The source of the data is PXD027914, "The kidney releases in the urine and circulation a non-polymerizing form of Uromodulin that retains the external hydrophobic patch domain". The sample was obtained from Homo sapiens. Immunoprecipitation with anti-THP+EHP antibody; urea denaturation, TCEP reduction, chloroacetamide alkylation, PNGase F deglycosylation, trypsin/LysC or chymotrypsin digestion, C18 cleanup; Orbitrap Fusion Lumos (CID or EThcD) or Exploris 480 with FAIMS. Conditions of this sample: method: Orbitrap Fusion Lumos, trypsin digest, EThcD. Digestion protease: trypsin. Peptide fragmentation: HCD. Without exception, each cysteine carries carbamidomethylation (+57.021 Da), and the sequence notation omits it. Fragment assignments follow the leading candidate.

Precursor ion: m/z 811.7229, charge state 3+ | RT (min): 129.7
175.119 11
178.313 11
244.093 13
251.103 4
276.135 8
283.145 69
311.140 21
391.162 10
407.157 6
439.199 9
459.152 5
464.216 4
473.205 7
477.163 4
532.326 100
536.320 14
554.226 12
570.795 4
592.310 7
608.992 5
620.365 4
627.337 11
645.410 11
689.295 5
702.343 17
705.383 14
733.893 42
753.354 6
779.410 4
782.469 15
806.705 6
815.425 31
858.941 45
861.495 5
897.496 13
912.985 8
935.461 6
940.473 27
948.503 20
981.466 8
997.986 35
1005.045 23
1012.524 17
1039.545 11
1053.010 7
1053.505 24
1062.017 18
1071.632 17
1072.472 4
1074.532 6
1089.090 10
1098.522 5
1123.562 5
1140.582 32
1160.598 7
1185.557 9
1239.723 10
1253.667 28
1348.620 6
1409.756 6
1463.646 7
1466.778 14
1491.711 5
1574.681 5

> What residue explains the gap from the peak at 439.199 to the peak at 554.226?
The two peaks differ by 115.027; this matches asparagine (N) with deamidation, residue mass 115.027.

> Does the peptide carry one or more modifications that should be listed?
Yep: deamidation on N4.

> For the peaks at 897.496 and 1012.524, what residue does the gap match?
The gap comes to 115.028. The residue that fits is aspartate (D), residue mass 115.027.

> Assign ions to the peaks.
y1 +R: 175.119
y4 +PFL: 532.326
y5 +I: 645.410
y6 +H: 782.469
y7 +D: 897.496
y8 +D: 1012.524
y9 +Q: 1140.582
y9++: 570.795
y10 +I: 1253.667
y10++: 627.337
y12 +GV: 1409.756
y12++: 705.383
y13 +G: 1466.778
y13++: 733.893
y14++ +Y: 815.425
y15++ +S: 858.941
y16++ +Y: 940.473
y17++ +N[Deamidated]: 997.986
y18++ +Q: 1062.017
b2 +YF: 311.140
b3 +Q: 439.199
b4 +N[Deamidated]: 554.226
y9-NH3: 1123.562
y18-H2O++: 1053.010
y18-NH3++: 1053.505
a2: 283.145
int QN[Deamidated]: 244.093
int YS: 251.103
int FQ: 276.135
int FQN[Deamidated]: 391.162
int QN[Deamidated]Y: 407.157

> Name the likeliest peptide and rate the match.
YFQN[Deamidated]YSYGGVIQDDHIPFLR
Chance of being right: 99%
Other possibilities: none

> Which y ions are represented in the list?
y1, y4, y5, y6, y7, y8, y9, y10, y12, y13, y14, y15, y16, y17 and y18.